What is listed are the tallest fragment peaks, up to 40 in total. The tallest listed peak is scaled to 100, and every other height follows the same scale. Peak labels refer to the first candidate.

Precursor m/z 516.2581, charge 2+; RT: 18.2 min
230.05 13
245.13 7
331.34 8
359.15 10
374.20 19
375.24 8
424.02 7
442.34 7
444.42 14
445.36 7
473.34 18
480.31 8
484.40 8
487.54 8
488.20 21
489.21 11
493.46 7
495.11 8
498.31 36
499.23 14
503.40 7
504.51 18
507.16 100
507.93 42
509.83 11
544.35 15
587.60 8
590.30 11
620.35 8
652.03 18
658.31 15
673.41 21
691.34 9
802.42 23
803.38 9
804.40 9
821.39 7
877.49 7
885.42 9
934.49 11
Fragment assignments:
374.20 y3
473.34 y4
544.35 y5
673.41 y6
802.42 y7
230.05 b2
359.15 b3
488.20 b4
658.31 b6
885.42 b8
507.16 p-H2O++
803.38 y7 iso1
Best candidate: NDEEAVQVK
Chance of being right: 99%
Other contenders: none close
Chemical formula: C42H70N12O18 | Monoisotopic mass: 1030.4931 Da | Mass error: +8.3 ppm | Share of listed intensity explained: 46% | Bond coverage: 6 of 8 | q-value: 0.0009

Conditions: The sample: run type: standard; material: synthetic tryptic peptide pool. Note that the data were acquired on Orbitrap Fusion ETD with CID fragmentation. MS2 resolution: low (0.5 m/z tolerance). The peptides are synthetic standards.